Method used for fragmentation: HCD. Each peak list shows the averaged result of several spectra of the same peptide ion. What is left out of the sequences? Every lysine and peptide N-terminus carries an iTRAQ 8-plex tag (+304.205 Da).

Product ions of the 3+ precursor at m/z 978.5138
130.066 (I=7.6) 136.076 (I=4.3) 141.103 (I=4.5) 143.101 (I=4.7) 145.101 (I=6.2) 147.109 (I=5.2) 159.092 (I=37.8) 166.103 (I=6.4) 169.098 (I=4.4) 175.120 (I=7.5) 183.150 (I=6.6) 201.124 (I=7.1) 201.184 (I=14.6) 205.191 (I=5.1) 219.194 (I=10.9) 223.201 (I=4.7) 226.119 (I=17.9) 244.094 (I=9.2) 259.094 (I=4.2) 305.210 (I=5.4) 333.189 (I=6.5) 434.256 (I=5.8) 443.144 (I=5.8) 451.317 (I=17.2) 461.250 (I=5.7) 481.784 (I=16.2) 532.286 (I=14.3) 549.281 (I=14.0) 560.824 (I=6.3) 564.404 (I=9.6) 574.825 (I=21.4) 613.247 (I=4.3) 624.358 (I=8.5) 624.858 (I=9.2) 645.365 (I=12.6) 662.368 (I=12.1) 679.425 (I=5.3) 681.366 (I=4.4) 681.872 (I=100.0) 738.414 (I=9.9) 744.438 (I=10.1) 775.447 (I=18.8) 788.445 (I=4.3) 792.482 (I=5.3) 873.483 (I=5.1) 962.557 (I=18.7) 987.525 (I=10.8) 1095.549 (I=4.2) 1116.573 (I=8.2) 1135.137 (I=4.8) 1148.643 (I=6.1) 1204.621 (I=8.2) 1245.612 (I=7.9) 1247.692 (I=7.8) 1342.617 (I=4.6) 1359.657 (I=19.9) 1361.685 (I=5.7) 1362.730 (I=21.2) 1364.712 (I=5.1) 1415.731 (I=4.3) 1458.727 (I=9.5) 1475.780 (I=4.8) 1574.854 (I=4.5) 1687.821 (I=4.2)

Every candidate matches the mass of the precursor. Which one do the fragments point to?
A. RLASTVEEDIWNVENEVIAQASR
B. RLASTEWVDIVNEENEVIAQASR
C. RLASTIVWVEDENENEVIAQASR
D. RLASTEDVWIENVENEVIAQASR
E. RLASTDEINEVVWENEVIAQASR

B fits best. Count the b and y ions that match: 10 for A, 22 for B, 12 for C, 17 for D and 10 for E.

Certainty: 99%
What each peak is: 159.092: imm(W), 175.120: y1, 244.094: internal NE, 259.094: internal EE, 305.210: intact tag, 333.189: y3, 461.250: y4, 481.784: b6++, 532.286: y5, 574.825: b7++, 624.358: b8++, 624.858: b8++ iso1, 645.365: y6, 681.872: b9++, 738.414: b10++, 744.438: y7, 873.483: y8, 962.557: b6, 987.525: y9, 1095.549: b16++, 1116.573: y10, 1148.643: b7, 1245.612: y11, 1247.692: b8, 1342.617: y12-NH3, 1359.657: y12, 1362.730: b9, 1458.727: y13